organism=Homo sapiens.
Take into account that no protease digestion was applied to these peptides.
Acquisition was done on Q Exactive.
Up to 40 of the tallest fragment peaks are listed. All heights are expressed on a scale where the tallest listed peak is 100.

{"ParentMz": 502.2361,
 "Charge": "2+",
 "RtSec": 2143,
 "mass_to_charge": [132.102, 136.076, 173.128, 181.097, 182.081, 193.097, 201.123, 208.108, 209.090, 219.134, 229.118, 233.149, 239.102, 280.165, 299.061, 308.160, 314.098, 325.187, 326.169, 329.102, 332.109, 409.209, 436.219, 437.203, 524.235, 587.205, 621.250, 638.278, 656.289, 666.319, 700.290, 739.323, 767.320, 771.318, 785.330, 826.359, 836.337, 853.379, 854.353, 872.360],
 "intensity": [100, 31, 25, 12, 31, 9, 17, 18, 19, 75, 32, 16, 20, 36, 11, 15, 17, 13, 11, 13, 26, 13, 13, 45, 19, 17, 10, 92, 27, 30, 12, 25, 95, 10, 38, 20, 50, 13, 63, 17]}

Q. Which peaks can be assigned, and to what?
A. 132.102 = y1 +L; 219.134 = y2 +S; 325.187 = b3 +QPV; 656.289 = b6 +ESD; 785.330 = b7 +E; 872.360 = b8 +S; 201.123 = y2-H2O; 208.108 = b2-H2O; 209.090 = b2-NH3; 308.160 = b3-NH3; 436.219 = b4-H2O; 437.203 = b4-NH3; 524.235 = b5-NH3; 638.278 = b6-H2O; 767.320 = b7-H2O; 854.353 = b8-H2O; 229.118 = int. VE; 314.098 = int. ESD-H2O; 326.169 = int. PVE; 332.109 = int. ESD

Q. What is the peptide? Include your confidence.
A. QPVESDESL
How sure: secure, 99%
Other candidates: none

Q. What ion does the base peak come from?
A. The ion y1 gives the peak at m/z 132.102; it corresponds to the last residue (L), charge 1+.